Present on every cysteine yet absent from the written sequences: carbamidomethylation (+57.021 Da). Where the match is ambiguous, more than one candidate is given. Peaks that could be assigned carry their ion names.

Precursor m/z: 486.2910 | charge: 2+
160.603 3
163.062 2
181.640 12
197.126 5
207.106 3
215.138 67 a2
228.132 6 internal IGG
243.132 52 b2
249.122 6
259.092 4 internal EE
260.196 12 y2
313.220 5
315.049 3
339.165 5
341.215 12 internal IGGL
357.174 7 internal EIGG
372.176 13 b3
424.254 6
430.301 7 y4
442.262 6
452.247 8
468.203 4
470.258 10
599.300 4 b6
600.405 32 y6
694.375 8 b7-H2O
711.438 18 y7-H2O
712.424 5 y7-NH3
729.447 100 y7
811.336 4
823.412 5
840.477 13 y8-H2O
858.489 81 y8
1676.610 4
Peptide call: IEEIGGLIK
Assignment confidence: 99%
PTMs: none
Calculated mass: 970.5699 Da
Precursor error: -2.5 ppm
Intensity explained: 83%
Bonds covered: 6 of 8
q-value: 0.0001
Protein: Syntaxin PEP12 (PEP12, P32854)
Protein positions: 79-87
Species: Saccharomyces cerevisiae
Observed mass: 970.567 Da
Order taken from the database: I4-G5, I8-K9

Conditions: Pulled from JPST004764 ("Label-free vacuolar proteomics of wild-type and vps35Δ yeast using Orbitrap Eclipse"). The sample was sourced from Saccharomyces cerevisiae. The sample: strain: BY4741; material: isolated vacuoles; genotype: vps35 deletion; time: stationary phase. Cleaved with trypsin. Instrument = Orbitrap Eclipse; fragmentation = HCD.